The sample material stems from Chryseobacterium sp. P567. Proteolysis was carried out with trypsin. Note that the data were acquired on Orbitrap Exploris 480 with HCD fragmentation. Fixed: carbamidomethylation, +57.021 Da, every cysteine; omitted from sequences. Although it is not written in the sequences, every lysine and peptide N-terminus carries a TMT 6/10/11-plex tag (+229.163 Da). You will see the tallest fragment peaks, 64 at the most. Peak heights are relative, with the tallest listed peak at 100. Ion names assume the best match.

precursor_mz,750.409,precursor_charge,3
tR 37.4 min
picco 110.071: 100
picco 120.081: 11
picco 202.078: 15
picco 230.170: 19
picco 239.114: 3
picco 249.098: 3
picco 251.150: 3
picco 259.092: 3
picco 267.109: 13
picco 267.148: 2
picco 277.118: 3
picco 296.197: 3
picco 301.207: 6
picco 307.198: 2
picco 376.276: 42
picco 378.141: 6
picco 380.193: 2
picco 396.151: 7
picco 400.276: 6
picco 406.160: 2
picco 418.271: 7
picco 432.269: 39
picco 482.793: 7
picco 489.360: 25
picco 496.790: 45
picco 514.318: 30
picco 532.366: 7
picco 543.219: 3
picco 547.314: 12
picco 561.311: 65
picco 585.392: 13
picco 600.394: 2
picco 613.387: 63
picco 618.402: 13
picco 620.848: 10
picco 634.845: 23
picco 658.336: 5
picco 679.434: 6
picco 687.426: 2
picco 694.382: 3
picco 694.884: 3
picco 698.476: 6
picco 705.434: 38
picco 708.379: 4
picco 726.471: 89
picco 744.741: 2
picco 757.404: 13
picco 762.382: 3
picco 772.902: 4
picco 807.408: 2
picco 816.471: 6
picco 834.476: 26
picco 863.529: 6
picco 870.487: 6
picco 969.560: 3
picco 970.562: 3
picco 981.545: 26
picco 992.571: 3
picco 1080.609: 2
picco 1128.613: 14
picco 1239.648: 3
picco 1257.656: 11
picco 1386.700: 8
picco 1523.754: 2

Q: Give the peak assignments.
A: 376.276 (y1), 489.360 (y2), 618.402 (y3), 705.434 (y4), 834.476 (y5), 981.545 (y6), 1128.613 (y7), 1257.656 (y8), 1386.700 (y9), 1523.754 (y10), 762.382 (y10^2+), 301.207 (b1), 400.276 (b2), 514.318 (b3), 613.387 (b4), 726.471 (b5), 863.529 (b6), 432.269 (b6^2+), 992.571 (b7), 496.790 (b7^2+), 561.311 (b8^2+), 634.845 (b9^2+), 708.379 (b10^2+), 772.902 (b11^2+), 600.394 (y3-H2O), 687.426 (y4-H2O), 816.471 (y5-H2O), 1239.648 (y8-H2O), 807.408 (b12-H2O^2+), 585.392 (a4), 698.476 (a5), 744.741 (p-NH3^3+), 239.114 (int HE-CO), 249.098 (int HE-H2O), 251.150 (int LH), 259.092 (int EE), 267.109 (int HE), 277.118 (int EF), 378.141 (int HEE-H2O), 380.193 (int LHE), 396.151 (int HEE), 406.160 (int EEF), 543.219 (int HEEF), 110.071 (imm(H)), 120.081 (imm(F)), 230.170 (whole tag)

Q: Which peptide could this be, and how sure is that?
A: AVNVLHEEFFESEIK
Posterior probability: 0.99

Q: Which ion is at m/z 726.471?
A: Peak at m/z 726.471, assigned b5: the first 5 residues (AVNVL), charge 1+.

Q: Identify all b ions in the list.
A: b1, b2, b3, b4, b5, b6, b7, b8, b9, b10 and b11.